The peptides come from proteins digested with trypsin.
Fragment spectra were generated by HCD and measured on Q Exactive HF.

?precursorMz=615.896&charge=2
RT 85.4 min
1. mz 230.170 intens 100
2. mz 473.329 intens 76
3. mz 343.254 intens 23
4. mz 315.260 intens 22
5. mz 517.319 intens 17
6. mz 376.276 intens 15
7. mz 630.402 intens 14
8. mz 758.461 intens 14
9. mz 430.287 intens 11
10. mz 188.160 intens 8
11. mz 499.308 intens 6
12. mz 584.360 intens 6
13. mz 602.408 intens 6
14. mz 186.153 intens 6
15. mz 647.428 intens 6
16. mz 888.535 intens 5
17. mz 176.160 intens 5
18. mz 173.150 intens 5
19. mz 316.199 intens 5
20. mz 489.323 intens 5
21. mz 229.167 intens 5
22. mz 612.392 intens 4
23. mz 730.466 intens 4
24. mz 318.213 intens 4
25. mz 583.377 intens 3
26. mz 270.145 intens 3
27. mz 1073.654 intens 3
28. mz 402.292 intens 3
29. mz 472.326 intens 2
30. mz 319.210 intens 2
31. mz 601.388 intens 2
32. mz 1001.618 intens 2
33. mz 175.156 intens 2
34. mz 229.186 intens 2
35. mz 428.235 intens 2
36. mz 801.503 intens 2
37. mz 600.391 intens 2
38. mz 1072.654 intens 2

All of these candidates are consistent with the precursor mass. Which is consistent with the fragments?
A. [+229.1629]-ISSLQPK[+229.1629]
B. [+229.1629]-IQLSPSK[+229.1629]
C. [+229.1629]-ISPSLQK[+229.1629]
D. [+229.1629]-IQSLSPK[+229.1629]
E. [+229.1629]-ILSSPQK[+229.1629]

A, [+229.1629]-ISSLQPK[+229.1629]. Matched b and y ions per candidate: 10 for A, 3 for B, 5 for C, 5 for D and 5 for E.

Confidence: firm, 99%
Matched peaks:
230.170: cleaved tag
315.260: a1
343.254: b1
376.276: y1
402.292: a2
430.287: b2
473.329: y2
489.323: a3
499.308: b3-H2O
517.319: b3
583.377: y3-H2O
584.360: y3-NH3
601.388: y3
602.408: a4
612.392: b4-H2O
630.402: b4
730.466: a5
758.461: b5
801.503: y5
888.535: y6